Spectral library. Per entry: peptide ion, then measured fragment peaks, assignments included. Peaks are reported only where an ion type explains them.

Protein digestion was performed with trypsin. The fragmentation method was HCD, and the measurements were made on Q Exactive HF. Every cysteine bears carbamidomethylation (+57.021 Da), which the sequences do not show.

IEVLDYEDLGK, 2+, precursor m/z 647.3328
129.102 121 [y1-H2O] / 130.086 60 [y1-NH3] / 136.076 282 [imm Y] / 147.113 121 [y1] / 171.113 29 [int LG] /
185.165 104 [int VL-CO] / 201.123 109 [int EV-CO] / 204.134 135 [y2] / 213.160 40 [int VL] / 215.139 911 [a2] /
225.123 36 [b2-H2O] / 229.118 83 [int EV] / 243.134 1000 [b2] / 251.102 49 [int DY-CO] / 279.098 44 [int DY] /
293.113 38 [int YE] / 317.219 141 [y3] / 328.187 52 [int VLD] / 342.202 117 [b3] / 408.141 79 [int DYE] /
432.246 107 [y4] / 523.167 66 [int DYED] / 561.289 57 [y5] / 724.351 114 [y6] / 839.379 174 [y7] /
952.462 144 [y8] / 1051.535 144 [y9] / 1180.575 43 [y10]
Estimated confidence: 99%

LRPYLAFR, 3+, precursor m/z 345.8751
120.081 622 [imm F] / 136.076 375 [imm Y] / 157.108 64 [y1-H2O] / 158.093 256 [y1-NH3] / 175.119 934 [y1] /
185.129 74 [int LA] / 191.117 206 [int AF-CO] / 219.113 64 [int AF] / 253.166 564 [b2-NH3] / 270.193 270 [b2] /
305.160 141 [y2-NH3] / 322.188 608 [y2] / 376.198 61 [y3-NH3] / 393.225 1000 [y3] / 502.313 450 [a4] /
506.309 121 [y4] / 530.309 602 [b4] / 615.398 91 [a5] / 643.392 63 [b5]
Estimated confidence: 99%